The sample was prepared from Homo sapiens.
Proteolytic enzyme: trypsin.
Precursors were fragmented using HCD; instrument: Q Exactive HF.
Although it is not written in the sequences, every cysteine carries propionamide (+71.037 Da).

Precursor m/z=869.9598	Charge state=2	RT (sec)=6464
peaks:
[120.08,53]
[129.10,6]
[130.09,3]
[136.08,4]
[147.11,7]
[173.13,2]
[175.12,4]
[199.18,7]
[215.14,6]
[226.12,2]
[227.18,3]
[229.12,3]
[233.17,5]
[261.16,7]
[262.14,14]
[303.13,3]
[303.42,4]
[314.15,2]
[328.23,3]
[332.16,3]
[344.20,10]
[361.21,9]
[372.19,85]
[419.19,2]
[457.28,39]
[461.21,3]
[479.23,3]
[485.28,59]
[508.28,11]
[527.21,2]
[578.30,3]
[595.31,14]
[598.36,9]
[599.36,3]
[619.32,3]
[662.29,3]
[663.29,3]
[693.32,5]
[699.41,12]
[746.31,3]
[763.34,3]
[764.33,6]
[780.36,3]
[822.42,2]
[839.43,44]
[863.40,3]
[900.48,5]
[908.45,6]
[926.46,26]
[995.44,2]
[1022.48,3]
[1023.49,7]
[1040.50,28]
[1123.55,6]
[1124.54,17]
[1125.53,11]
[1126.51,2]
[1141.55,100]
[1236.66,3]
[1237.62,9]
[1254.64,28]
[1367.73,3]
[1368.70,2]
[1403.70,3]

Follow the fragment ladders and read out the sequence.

Charge 2+ and m/z 869.9598 put the neutral mass of the precursor at 1737.905 Da.

y series, reading in from the C-terminus, initial value water plus a proton (19.018):
y1 147.11: +128.09 = K
y2 262.14: +115.03 = D
y3 361.21: +99.07 = V
y4 508.28: +147.07 = F
y5 595.31: +87.03 = S
y7 839.43: +244.12 = possibly F + P, or L/I + M
y8 926.46: +87.03 = S
y9 1040.50: +114.04 = N
y10 1141.55: +101.05 = T
y11 1254.64: +113.09 = L/I
y12 1367.73: +113.09 = L/I
What remains between the final y ion and the whole peptide (MH+)? 371.18 = residues not identified by this step

Starting from a proton (1.007), the b series reads from the N-terminus:
b(n) 372.19: +371.18 = residues not identified by this step
b(n) 485.28: +113.09 = L/I
b(n) 598.36: +113.08 = L/I
b(n) 699.41: +101.05 = T
b(n) 900.48: +201.07 = possibly N + S

The steps fix <gap 371.18>LLTNS<gap 244.12>SFVDK, where a mass stands for residues that they leave open. Each L may be isoleucine.

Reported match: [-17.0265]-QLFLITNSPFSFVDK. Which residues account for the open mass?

[-17.0265]-QLF accounts for the 371.18 gap (calc. 371.185).
PF accounts for the 244.12 gap (calc. 244.121).
The whole peptide comes to 1737.898 Da, against 1737.905 measured.

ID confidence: 99%
Annotated peaks: y10 = 1141.55, b3 = 372.19, b4 = 485.28, imm F = 120.08, y7 = 839.43, a4 = 457.28, y11 = 1254.64, y9 = 1040.50, y8 = 926.46, y10-NH3 = 1124.54, y5 = 595.31, y2 = 262.14, b6 = 699.41, y4 = 508.28, a3 = 344.20, b5 = 598.36, y3 = 361.21, y11-NH3 = 1237.62, internal LI-CO = 199.18, y1 = 147.11, internal LF = 261.16, y9-NH3 = 1023.49, y10-H2O = 1123.55, y1-H2O = 129.10, internal IT = 215.14, y8-H2O = 908.45, b8 = 900.48, internal PFSFVD = 693.32, internal LF-CO = 233.17, y1-NH3 = 130.09, internal SPF = 332.16, internal PFSF = 479.23, y11-NH3(2+) = 619.32, y12 = 1367.73, internal PFSFV = 578.30, internal TNS = 303.13, internal LI = 227.18, internal LIT = 328.23, internal SPF-H2O = 314.15, internal SPFS = 419.19